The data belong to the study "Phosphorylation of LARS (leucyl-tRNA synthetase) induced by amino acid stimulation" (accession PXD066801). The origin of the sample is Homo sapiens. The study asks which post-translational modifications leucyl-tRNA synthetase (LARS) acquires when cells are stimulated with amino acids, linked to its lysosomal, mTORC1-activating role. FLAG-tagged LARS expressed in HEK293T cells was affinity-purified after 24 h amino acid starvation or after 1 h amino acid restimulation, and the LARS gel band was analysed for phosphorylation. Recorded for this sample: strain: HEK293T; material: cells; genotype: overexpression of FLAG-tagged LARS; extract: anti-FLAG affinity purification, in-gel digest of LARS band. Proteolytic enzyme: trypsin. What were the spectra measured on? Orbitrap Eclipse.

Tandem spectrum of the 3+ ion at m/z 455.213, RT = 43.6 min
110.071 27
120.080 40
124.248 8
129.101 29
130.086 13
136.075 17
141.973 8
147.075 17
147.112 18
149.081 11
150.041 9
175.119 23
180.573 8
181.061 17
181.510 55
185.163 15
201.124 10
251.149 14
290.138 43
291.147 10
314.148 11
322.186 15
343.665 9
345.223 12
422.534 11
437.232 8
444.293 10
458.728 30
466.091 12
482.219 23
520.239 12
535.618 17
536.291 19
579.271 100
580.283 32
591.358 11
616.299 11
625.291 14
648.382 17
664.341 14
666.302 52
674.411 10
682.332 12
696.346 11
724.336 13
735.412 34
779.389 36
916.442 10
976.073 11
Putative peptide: NM[Oxidation]SVHLSPC[Carbamidomethyl]FR (prob. 99%)
Formula: C57H90N18O17S2
Matched intensity: 46%
Cleavages seen: 8 of 10
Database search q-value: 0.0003
From protein: Small ribosomal subunit protein uS17 (RPS11, P62280)
Protein positions: 108-118
Residues the ladder does not order: M2-V4
Annotation:
110.07 → imm(H)
120.08 → imm(F)
175.12 → y1
201.12 → internal-LS
251.15 → internal-HL
290.14 → y4²⁺
322.19 → y2
458.73 → y7²⁺
482.22 → y3
579.27 → y4
616.30 → y10-H2O²⁺
625.29 → y10²⁺
666.30 → y5
779.39 → y6
916.44 → y7